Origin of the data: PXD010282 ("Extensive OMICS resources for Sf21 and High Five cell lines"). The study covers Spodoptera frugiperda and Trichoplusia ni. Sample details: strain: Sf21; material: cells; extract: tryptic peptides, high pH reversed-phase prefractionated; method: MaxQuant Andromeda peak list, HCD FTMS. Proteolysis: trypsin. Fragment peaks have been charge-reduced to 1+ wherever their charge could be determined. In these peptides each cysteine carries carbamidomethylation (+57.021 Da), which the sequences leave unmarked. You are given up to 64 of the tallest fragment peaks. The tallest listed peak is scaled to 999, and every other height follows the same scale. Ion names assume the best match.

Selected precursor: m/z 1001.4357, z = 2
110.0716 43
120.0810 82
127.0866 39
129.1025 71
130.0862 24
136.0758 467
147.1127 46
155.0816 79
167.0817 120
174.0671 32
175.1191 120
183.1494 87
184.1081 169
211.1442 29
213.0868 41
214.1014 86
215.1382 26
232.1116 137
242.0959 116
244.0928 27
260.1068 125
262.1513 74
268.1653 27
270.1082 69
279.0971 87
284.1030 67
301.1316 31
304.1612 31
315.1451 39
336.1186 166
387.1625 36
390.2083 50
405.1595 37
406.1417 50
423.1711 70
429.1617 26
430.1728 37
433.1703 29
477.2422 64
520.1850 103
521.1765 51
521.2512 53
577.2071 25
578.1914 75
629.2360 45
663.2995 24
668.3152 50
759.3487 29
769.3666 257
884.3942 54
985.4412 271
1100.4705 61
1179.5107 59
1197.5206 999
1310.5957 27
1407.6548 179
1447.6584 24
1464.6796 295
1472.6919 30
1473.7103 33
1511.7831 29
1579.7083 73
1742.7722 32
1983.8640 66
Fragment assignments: y1+ = 175.12, y2+ = 262.15, y3+ = 390.21, y4+ = 521.25, y5+ = 668.32, y6+ = 769.37, y7+ = 884.39, y8+ = 985.44, y9+ = 1100.47, y10+ = 1197.52, y11+ = 1310.60, y12+ = 1407.65, y13+ = 1464.68, y14+ = 1579.71, y15+ = 1742.77, b2+ = 260.11, b3+ = 423.17, y10-H2O+ = 1179.51, y13-NH3+ = 1447.66, b2-H2O+ = 242.10, b3-H2O+ = 405.16, b3-NH3+ = 406.14, b4-H2O+ = 520.19, b5-H2O+ = 577.21, b5-NH3+ = 578.19, a2+ = 232.11, int(GP-CO) = 127.09, int(GP) = 155.08, int(PL-CO) = 183.15, int(PL) = 211.14, int(PD) = 213.09, int(GPL) = 268.17, int(DGP) = 270.11, int(YD) = 279.10, int(YDG) = 336.12, int(PDTD) = 429.16, int(YDGP) = 433.17, imm F = 120.08, imm Y = 136.08
Call: QMYDGPLPDTDTFMQSR, 99%
Modified residues: none | Chemical formula: C85H128N22O30S2 | Calculated mass: 2000.8608 Da | Share of listed intensity explained: 79% | Bonds covered: 15 of 16 | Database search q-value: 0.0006